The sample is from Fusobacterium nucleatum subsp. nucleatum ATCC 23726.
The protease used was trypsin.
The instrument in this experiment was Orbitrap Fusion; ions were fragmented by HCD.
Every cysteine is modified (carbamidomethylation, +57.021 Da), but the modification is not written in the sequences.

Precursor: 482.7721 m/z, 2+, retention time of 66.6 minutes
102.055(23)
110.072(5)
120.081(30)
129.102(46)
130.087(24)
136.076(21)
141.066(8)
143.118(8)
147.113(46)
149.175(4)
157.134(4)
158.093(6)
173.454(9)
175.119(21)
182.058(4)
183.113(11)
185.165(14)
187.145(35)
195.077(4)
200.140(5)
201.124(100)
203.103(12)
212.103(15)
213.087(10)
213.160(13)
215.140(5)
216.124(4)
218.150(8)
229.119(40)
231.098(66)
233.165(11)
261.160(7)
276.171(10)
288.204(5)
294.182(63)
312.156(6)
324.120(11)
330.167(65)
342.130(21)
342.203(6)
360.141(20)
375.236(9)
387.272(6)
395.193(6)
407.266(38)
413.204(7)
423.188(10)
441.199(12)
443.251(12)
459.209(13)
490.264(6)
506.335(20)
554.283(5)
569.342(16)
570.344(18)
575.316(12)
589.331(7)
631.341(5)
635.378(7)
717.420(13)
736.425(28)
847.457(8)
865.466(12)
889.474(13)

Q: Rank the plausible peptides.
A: VETEVLFK - almost certain, 99%

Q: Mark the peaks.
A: 201.124 (a2); 231.098 (int ET); 330.167 (b3); 294.182 (y2); 129.102 (y1-H2O); 147.113 (y1); 229.119 (b2); 407.266 (y3); 120.081 (imm F); 736.425 (y6); 130.087 (y1-NH3); 102.055 (imm E); 342.130 (int ETE-H2O); 360.141 (int ETE); 506.335 (y4); 185.165 (int VL-CO); 213.160 (int VL); 459.209 (b4); 443.251 (int TEVL); 865.466 (y7); 203.103 (int ET-CO); 441.199 (b4-H2O); 233.165 (int LF-CO); 276.171 (y2-H2O); 213.087 (int ET-H2O); 847.457 (y7-H2O); 635.378 (y5); 261.160 (int LF); 342.203 (int EVL); 312.156 (b3-H2O)

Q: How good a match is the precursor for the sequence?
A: Referenced to the computed m/z of 482.7711, the error is +2.0 ppm.

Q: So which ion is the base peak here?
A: The signal at m/z 201.124 is annotated a2: the first 2 residues (VE), charge 1+, minus CO.

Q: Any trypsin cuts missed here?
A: None.